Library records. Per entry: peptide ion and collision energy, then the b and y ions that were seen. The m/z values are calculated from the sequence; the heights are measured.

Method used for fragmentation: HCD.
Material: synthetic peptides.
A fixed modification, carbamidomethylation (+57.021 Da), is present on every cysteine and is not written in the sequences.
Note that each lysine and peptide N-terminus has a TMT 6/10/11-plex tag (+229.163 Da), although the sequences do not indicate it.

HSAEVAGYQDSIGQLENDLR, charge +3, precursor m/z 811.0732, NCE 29
175.119 24 y1
263.153 3 b3^2
288.203 35 y2
327.674 20 b4^2
367.229 6 b1
377.208 16 b5^2
403.230 4 y3
412.727 12 b6^2
441.238 36 b7^2
454.261 3 b2
517.273 13 y4
522.769 6 b8^2
525.298 8 b3
586.799 9 b9^2
644.312 12 b10^2
646.315 21 y5
654.341 39 b4
687.828 13 b11^2
753.409 37 b5
759.400 25 y6
824.446 42 b6
881.468 58 b7
887.458 13 y7
944.480 100 y8
1044.531 43 b8
1057.564 21 y9
1144.596 21 y10
1172.590 8 b9
1259.623 21 y11
1287.617 6 b10
1374.649 5 b11
1387.681 8 y12

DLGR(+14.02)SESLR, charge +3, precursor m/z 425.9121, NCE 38
175.119 78 y1
288.203 6 y2
296.158 1 y5^2
343.213 11 b4^2
345.197 56 b1
375.235 39 y3
381.217 2 y6^2
386.729 5 b5^2
409.728 9 y7^2
451.251 42 b6^2
458.281 18 b2
466.270 100 y8^2
494.767 53 b7^2
504.278 22 y4
515.303 27 b3
551.309 17 b8^2
591.310 44 y5
901.494 2 b6
988.526 1 b7

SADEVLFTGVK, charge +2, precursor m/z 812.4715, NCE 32
317.202 28 b1
376.276 82 y1
388.239 17 b2
475.344 15 y2
503.266 100 b3
532.366 50 y3
632.309 78 b4
633.413 57 y4
731.377 79 b5
780.482 58 y5
844.461 78 b6
893.566 49 y6
991.530 38 b7
992.634 16 y7
1092.578 18 b8
1121.677 36 y8
1149.599 16 b9
1236.704 10 y9
1248.667 18 b10
1307.741 9 y10

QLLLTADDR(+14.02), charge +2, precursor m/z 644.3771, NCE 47
189.135 100 y1
304.162 95 y2
358.229 82 b1
419.188 3 y3
471.313 48 b2
490.226 2 y4
584.397 26 b3
591.273 3 y5
697.481 6 b4
704.357 3 y6
798.529 1 b5
817.441 2 y7
930.525 2 y8

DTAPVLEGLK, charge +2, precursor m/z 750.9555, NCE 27
345.197 39 b1
376.276 37 y1
446.245 29 b2
489.360 7 y2
492.818 5 y7^2
517.282 100 b3
546.381 57 y3
614.335 3 b4
675.424 21 y4
713.403 21 b5
788.508 25 y5
826.487 17 b6
887.576 3 y6
955.530 25 b7
984.629 64 y7
1012.551 6 b8
1055.666 12 y8
1125.635 8 b9
1156.714 10 y9